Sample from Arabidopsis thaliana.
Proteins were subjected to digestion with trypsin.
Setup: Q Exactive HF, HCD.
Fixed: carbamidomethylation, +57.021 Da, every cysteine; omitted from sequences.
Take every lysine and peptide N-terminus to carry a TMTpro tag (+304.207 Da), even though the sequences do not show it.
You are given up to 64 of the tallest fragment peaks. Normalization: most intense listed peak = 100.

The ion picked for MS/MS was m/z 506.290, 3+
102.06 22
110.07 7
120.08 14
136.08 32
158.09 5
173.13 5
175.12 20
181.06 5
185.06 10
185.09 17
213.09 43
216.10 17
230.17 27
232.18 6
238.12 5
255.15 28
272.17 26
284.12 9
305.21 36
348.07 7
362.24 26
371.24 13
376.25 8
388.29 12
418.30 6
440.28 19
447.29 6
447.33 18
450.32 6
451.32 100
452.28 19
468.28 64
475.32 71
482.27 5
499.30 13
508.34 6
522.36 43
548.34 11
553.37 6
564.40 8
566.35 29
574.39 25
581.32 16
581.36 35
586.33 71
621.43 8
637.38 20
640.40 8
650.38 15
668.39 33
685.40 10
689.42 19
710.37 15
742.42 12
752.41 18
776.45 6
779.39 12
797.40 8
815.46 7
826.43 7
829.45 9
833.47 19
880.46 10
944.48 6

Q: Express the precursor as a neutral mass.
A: 1515.848 Da, from (m/z − 1.00728) × 3.

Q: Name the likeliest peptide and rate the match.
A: YLSPDADK (confidence 0.99)

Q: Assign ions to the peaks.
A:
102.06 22 ?
110.07 7 ?
120.08 14 ?
136.08 32 immonium Y
158.09 5 ?
173.13 5 ?
175.12 20 ?
181.06 5 ?
185.06 10 ?
185.09 17 ?
213.09 43 ?
216.10 17 ?
230.17 27 ?
232.18 6 ?
238.12 5 ?
255.15 28 ?
272.17 26 ?
284.12 9 internal PDA
305.21 36 cleaved tag
348.07 7 ?
362.24 26 ?
371.24 13 ?
376.25 8 ?
388.29 12 ?
418.30 6 ?
440.28 19 a1
447.29 6 ?
447.33 18 ?
450.32 6 ?
451.32 100 y1
452.28 19 ?
468.28 64 b1
475.32 71 ?
482.27 5 ?
499.30 13 ?
508.34 6 ?
522.36 43 ?
548.34 11 y2-H2O
553.37 6 a2
564.40 8 ?
566.35 29 y2
574.39 25 ?
581.32 16 ?
581.36 35 b2
586.33 71 ?
621.43 8 ?
637.38 20 y3
640.40 8 a3
650.38 15 b3-H2O
668.39 33 b3
685.40 10 ?
689.42 19 ?
710.37 15 ?
742.42 12 ?
752.41 18 y4
776.45 6 ?
779.39 12 ?
797.40 8 ?
815.46 7 ?
826.43 7 ?
829.45 9 ?
833.47 19 ?
880.46 10 ?
944.48 6 ?